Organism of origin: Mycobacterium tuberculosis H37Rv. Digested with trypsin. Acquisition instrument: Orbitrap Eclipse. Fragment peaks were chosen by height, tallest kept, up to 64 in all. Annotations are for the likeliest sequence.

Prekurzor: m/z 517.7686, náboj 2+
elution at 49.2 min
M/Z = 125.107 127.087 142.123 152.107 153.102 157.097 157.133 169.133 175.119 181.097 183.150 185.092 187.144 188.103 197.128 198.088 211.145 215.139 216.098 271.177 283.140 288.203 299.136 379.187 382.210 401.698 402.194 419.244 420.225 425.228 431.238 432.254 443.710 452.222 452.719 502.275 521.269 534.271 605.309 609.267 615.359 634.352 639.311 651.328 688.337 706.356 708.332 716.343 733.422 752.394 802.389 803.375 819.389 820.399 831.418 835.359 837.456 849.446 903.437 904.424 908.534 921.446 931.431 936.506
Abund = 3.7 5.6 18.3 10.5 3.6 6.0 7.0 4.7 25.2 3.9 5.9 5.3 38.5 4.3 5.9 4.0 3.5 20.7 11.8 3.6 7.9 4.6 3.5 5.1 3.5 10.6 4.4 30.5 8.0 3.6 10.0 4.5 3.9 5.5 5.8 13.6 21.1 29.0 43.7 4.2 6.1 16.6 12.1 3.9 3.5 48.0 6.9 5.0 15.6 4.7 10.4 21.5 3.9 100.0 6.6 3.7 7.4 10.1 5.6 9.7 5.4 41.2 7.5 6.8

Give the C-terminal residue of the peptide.
Residue: arginine (R).

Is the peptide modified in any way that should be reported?
No.

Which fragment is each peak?
  175.119 y1
  187.144 a2
  188.103 internal TN-28
  197.128 b2-18
  198.088 internal TN-18
  215.139 b2
  216.098 internal TN
  271.177 y2-17
  288.203 y2
  401.698 y7-18(2+)
  402.194 y7-17(2+)
  419.244 y3
  452.222 y8-18(2+)
  452.719 y8-18(2+)+i
  534.271 y4
  605.309 y5
  706.356 y6
  802.389 y7-18
  803.375 y7-17
  820.399 y7
  903.437 y8-18
  904.424 y8-17
  921.446 y8

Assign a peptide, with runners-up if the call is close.
LTNTADMIR (99%)

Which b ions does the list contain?
b2.